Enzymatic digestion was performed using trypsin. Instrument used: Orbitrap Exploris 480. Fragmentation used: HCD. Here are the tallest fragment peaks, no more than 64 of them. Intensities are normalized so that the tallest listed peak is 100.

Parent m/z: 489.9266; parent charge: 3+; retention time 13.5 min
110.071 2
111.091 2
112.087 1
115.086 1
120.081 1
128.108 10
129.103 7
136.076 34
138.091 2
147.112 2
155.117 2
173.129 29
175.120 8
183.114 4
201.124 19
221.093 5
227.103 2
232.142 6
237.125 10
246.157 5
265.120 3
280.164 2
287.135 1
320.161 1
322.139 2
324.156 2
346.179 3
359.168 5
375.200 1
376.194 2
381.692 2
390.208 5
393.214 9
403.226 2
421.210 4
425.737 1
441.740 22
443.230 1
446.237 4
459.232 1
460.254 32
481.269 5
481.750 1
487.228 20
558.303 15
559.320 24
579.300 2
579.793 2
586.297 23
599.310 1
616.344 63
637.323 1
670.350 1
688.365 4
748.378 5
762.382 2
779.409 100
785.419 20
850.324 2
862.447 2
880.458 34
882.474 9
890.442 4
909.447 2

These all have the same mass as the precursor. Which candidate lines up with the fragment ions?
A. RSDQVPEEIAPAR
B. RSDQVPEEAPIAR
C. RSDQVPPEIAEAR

C, peptide RSDQVPPEIAEAR.

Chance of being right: 99%
Peaks accounted for:
mz,ion
559.320,y5
586.297,b5
441.740,y8^2+
487.228,b4
785.419,y7
558.303,a5
393.214,y7^2+
882.474,y8
175.120,y1
359.168,b3
246.157,y2
688.365,y6
446.237,y4
909.447,b8
324.156,int PPE
280.164,y5^2+
637.323,int PPEIAE
459.232,a4
112.087,immonium R-NH3
670.350,y6-H2O
375.200,y3